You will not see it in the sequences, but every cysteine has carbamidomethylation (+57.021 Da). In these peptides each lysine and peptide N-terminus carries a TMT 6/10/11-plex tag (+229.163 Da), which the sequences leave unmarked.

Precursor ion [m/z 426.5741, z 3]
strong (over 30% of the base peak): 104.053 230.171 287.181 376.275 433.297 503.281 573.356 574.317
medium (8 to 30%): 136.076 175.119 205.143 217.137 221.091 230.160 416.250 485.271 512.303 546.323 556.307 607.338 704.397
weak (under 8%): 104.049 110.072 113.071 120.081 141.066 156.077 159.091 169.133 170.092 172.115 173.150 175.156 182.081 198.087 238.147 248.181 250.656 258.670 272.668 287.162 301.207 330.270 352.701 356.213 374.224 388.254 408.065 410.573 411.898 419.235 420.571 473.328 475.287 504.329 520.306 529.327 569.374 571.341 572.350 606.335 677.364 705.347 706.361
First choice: WSAMGT(-18.01)GK
Confidence: high
Other candidates: none
Modifications: dehydration on T6
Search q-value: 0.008
Precursor neutral mass: 1276.700 Da
Order not fixed by the main ion series: none
Marked peaks:
104.053 imm(M)
113.071 int GT(-18.01)-CO
141.066 int GT(-18.01)
159.091 imm(W)
198.087 int GT(-18.01)G
230.171 tag ion
258.670 y3 2+
287.181 y4 2+
352.701 y5 2+
376.275 y1
388.254 a1
416.250 b1
420.571 p-H2O 3+
433.297 y2
475.287 a2
485.271 b2-H2O
503.281 b2
546.323 a3
556.307 b3-H2O
573.356 y4
574.317 b3
704.397 y5

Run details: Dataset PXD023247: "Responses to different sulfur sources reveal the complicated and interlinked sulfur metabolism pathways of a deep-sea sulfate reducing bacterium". Species of origin: Oceanidesulfovibrio marinus. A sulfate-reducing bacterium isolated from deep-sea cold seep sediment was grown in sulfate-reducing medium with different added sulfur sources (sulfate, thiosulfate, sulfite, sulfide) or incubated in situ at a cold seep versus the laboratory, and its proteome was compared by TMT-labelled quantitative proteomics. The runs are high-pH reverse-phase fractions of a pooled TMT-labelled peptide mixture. Experimental condition: run type: fraction series; strain: CS1; material: cells. The protease used was trypsin. Spectra were recorded on Q Exactive Plus using HCD fragmentation.